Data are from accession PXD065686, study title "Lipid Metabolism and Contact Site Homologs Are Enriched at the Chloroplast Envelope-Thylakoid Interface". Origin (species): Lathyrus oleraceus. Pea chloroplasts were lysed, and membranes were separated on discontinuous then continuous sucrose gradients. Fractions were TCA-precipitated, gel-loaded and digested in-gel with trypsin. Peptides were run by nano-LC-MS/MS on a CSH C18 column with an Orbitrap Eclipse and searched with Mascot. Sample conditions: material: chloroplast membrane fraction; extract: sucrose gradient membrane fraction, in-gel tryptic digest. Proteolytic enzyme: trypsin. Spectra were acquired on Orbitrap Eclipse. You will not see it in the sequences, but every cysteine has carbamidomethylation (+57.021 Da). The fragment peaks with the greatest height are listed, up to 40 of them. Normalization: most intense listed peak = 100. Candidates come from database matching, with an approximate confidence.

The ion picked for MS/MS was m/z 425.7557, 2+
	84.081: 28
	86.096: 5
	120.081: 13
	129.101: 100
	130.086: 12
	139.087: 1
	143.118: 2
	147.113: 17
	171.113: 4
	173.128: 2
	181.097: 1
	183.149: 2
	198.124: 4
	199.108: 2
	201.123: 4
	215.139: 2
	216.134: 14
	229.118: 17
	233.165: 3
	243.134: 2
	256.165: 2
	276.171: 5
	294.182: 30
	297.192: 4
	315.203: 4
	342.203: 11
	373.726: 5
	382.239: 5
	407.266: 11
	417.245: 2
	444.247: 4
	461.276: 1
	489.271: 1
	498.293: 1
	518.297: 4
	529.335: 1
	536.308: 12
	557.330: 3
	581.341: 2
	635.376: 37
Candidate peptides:
1. SKVEIFK - 99%
Mods: none; Precursor error: +1.0 ppm; Matched intensity: 94%; Cleavages seen: 6 of 6; Neutral mass: 849.497 Da
Assigned peaks: {"147.11": "y1", "294.18": "y2", "407.27": "y3", "536.31": "y4", "635.38": "y5", "382.24": "y6 2+", "216.13": "b2", "315.20": "b3", "444.25": "b4", "557.33": "b5", "129.10": "y1-H2O", "130.09": "y1-NH3", "276.17": "y2-H2O", "518.30": "y4-H2O", "373.73": "y6-NH3 2+", "198.12": "b2-H2O", "199.11": "b2-NH3", "297.19": "b3-H2O", "529.34": "a5", "417.25": "prec-NH3 2+", "201.12": "internal-VE-CO", "215.14": "internal-EI-CO", "229.12": "internal-VE", "243.13": "internal-EI", "342.20": "internal-VEI", "489.27": "internal-VEIF", "84.08": "Imm-K-NH3", "86.10": "Imm-L/I", "120.08": "Imm-F"}